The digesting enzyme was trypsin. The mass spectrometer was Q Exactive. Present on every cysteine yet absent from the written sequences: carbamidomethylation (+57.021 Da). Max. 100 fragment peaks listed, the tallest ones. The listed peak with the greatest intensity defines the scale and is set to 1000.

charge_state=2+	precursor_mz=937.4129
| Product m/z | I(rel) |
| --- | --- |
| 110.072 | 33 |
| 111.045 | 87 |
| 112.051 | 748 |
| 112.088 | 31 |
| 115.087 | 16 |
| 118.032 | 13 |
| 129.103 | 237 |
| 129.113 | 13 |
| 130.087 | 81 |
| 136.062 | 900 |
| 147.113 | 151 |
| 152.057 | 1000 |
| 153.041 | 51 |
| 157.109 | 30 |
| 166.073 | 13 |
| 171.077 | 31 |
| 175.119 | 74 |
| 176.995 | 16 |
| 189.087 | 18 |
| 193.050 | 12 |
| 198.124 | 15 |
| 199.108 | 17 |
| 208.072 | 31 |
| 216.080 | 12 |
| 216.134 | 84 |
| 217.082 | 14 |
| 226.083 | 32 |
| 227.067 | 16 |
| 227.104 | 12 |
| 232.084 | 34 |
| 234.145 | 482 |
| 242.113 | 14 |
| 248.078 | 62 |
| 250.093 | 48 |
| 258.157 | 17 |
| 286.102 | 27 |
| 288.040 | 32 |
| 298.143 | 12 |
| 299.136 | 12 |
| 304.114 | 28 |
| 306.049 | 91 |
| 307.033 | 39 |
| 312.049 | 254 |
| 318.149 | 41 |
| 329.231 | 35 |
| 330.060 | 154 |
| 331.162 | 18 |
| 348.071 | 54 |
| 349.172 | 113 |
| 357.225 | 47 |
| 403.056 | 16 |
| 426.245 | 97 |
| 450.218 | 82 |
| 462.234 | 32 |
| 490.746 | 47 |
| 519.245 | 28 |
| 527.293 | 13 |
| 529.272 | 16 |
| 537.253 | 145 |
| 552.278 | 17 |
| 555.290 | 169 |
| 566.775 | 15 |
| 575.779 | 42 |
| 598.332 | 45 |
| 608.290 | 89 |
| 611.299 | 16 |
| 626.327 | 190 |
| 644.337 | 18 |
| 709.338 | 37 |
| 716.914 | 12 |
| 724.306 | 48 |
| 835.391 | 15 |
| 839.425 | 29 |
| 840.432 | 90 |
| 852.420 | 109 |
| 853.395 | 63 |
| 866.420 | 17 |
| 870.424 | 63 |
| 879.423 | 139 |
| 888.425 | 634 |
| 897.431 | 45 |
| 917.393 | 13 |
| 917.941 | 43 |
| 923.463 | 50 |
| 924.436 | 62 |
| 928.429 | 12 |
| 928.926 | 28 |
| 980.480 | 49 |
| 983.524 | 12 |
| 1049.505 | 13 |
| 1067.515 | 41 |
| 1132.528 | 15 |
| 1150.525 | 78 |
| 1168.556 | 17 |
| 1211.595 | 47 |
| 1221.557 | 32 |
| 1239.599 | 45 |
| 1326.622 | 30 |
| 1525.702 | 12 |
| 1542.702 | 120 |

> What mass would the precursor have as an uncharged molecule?
With 1.00728 as the proton mass, (m/z − 1.00728) × 2 = 1872.811 Da.

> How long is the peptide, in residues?
18 residues long.

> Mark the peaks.
147.11 y1, 234.15 y2, 349.17 y3, 450.22 y4, 537.25 y5, 608.29 y6, 709.34 y7, 853.40 y9, 924.44 y10, 1150.53 y12, 1221.56 y13, 258.16 b2, 357.23 b3, 724.31 b6, 129.10 y1-H2O, 130.09 y1-NH3, 216.13 y2-H2O, 331.16 y3-H2O, 519.25 y5-H2O, 426.25 b4-H3PO4, 555.29 b5-H3PO4, 626.33 b6-H3PO4, 852.42 b8-H3PO4, 923.46 b9-H3PO4, 462.23 b9-H3PO4++, 980.48 b10-H3PO4, 490.75 b10-H3PO4++, 1067.52 b11-H3PO4, 1168.56 b12-H3PO4, 1239.60 b13-H3PO4, 1326.62 b14-H3PO4, 1542.70 b16-H3PO4, 129.11 a1, 329.23 a3, 888.43 prec-H3PO4++, 286.10 STD-H2O internal, 298.14 EAP internal, 304.11 STD internal, 112.09 imm(R-NH3)

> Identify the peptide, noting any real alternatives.
RTVS(ph)EAPEAGSTASTDSK
Conf.: 99%

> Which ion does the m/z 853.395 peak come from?
The identity of the m/z 853.395 peak is y9: the last 9 residues (GSTASTDSK), charge 1+.